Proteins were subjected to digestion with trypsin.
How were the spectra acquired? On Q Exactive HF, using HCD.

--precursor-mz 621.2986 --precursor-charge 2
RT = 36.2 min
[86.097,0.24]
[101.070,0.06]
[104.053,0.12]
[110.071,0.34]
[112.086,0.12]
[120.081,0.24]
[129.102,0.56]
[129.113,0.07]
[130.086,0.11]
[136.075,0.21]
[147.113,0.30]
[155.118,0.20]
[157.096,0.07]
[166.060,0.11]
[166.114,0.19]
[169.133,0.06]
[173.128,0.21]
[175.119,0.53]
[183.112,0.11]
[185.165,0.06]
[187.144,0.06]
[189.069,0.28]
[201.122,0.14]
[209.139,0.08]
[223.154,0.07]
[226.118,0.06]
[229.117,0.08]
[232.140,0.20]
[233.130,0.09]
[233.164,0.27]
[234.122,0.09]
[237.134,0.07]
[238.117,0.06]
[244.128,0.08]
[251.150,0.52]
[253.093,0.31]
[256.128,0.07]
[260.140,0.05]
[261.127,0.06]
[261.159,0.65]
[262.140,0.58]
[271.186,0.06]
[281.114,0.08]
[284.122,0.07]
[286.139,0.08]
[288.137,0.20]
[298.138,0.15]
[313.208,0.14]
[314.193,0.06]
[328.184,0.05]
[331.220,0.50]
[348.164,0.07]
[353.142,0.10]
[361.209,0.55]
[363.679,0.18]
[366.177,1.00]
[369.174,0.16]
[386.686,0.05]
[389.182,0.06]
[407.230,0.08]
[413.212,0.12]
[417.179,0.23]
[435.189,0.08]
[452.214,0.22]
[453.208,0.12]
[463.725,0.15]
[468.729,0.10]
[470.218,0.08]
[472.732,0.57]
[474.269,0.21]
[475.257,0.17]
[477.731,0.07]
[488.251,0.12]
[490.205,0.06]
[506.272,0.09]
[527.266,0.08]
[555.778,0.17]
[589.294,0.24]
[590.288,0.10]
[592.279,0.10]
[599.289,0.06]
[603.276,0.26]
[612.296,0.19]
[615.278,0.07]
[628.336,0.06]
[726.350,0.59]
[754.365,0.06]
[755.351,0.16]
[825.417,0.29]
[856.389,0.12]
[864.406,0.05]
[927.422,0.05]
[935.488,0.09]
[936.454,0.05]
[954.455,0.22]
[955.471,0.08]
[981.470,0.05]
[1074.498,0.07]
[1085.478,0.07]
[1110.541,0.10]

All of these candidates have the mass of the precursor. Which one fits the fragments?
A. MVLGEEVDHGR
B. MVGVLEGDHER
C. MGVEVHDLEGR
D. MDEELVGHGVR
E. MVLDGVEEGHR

C, that is, MGVEVHDLEGR.

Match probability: 99%
Matched peaks:
ion	m/z
imm L/I	86.097
imm M	104.053
imm H	110.071
imm R-NH3	112.086
imm R	129.113
y1	175.119
b2	189.069
y2	232.140
a3	260.140
internal GVE	286.139
b3	288.137
internal VEV	328.184
internal EVH-H2O	348.164
y6++	363.679
internal EVH	366.177
a4	389.182
y7++	413.212
b4	417.179
y8-H2O++	468.729
y4	474.269
y8++	477.731
y9++	527.266
y10++	555.778
y5	589.294
prec-H2O++	612.296
y6	726.350
y7	825.417
y8-H2O	936.454
y8	954.455
y10	1110.541